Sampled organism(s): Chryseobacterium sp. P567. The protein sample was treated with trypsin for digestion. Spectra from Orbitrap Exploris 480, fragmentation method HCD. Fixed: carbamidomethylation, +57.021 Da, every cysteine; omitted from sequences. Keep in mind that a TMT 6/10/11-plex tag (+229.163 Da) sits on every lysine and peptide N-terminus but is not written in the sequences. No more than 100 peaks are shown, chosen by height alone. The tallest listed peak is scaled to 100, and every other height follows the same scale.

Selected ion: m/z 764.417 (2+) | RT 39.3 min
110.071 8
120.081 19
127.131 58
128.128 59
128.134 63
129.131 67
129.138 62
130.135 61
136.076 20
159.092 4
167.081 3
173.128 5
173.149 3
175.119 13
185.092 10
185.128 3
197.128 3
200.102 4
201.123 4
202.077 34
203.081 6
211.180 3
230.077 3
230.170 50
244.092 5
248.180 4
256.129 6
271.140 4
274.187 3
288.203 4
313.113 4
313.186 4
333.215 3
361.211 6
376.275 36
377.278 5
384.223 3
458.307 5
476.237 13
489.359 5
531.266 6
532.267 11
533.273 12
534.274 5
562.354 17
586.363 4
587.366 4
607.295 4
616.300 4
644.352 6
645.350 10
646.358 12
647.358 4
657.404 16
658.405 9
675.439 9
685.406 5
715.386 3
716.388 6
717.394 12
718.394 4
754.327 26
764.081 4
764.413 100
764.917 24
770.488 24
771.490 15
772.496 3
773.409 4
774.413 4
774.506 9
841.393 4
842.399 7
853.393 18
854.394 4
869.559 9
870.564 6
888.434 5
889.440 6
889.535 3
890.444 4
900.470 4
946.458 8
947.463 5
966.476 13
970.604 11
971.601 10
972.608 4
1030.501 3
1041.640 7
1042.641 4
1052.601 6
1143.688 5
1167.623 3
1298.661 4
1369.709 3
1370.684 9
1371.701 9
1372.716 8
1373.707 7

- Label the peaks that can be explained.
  [(376.275, "y1 +K"), (562.354, "y2 +W"), (675.439, "y3 +I"), (774.506, "y4 +V"), (889.535, "y5 +D"), (1052.601, "y6 +Y"), (1167.623, "y7 +D"), (361.211, "b1 +M"), (476.237, "b2 +D"), (754.327, "b4 +YD"), (853.393, "b5 +V"), (966.476, "b6 +I"), (333.215, "a1"), (764.413, "p 2+"), (136.076, "imm. Y"), (159.092, "imm. W"), (230.170, "cleaved tag"), (127.131, "reporter"), (128.128, "reporter"), (128.134, "reporter"), (129.131, "reporter"), (129.138, "reporter"), (130.135, "reporter"), (377.278, "y1 M+1"), (764.917, "p 2+ M+1"), (854.394, "b5 M+1")]

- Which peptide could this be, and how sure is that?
  #1 MDYDVIWK [very high]

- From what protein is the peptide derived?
  Nitrogen fixation protein FixH (AOB46_09600, A0A0N0IWH0, Chryseobacterium indologenes), residues 143 to 150; number of other genes with the same peptide: 4.

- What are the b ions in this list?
  b1, b2, b4, b5 and b6.

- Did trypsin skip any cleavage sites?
  No, none.